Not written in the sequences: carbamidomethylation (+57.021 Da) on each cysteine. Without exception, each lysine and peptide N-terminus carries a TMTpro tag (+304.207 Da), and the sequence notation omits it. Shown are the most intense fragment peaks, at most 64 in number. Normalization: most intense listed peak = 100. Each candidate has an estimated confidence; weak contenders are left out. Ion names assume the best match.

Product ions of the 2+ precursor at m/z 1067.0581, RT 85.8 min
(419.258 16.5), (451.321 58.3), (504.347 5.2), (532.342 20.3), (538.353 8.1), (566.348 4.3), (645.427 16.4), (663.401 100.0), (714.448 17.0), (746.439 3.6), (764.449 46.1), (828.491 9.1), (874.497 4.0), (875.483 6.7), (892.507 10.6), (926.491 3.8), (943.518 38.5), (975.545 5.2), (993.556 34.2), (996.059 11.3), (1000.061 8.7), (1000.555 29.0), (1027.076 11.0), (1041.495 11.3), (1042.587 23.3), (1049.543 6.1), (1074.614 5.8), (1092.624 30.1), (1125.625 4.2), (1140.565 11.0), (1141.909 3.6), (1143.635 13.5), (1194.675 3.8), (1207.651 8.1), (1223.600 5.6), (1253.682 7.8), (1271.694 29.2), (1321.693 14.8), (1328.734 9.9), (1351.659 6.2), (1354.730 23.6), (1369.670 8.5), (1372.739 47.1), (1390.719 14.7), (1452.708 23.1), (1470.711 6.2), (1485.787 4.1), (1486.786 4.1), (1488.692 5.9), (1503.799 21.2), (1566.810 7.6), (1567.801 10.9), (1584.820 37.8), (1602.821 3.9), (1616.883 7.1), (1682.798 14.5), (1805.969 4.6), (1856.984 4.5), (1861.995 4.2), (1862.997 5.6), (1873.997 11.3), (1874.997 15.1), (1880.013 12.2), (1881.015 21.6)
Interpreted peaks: y1 (451.321), y2 (566.348), y3 (663.401), y4 (764.449), y5 (892.507), y6 (993.556), y7 (1092.624), y8 (1207.651), y9 (1321.693), y10 (1488.692), b1 (419.258), b2 (532.342), b3 (645.427), b6 (1041.495), b7 (1140.565), b9 (1369.670), b10 (1470.711), b12 (1682.798), y4-18 (746.439), y5-18 (874.497), y5-17 (875.483), y6-18 (975.545), y7-18 (1074.614), y10-98 (1390.719), y11-98 (1503.799), y12-98 (1616.883), b4-98 (714.448), b5-98 (828.491), b6-98 (943.518), b7-98 (1042.587), b8-98 (1143.635), b8-18 (1223.600), b9-98 (1271.694), b9-18 (1351.659), b10-98 (1372.739), b10-18 (1452.708), b12-98 (1584.820), a2 (504.347)
Best match: NILS[Phospho]NDVTQTPDK
Assignment confidence: confident, 99%
PTMs: phosphorylation on S4 | Calculated monoisotopic mass: 2132.1012 Da | Error: +0.2 ppm | Species: Plasmodium falciparum | Measured neutral mass: 2132.102 Da

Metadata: Sample: Plasmodium falciparum 3D7. Sample details: strain: 3D7; material: schizonts; treatment: compound 2 for 2 h then washout for 15 min; extract: phosphopeptides (SMOAC TiO2 and Fe-NTA), high pH reversed-phase fraction; tmt mix: PKG-GFP control, pkg T695A and pkg T695E lines (rapamycin treated), 3 biological x 2 technical replicates; fraction: 4. For digestion, trypsin was used. Instrument used: Orbitrap Eclipse. Fragmentation used: CID.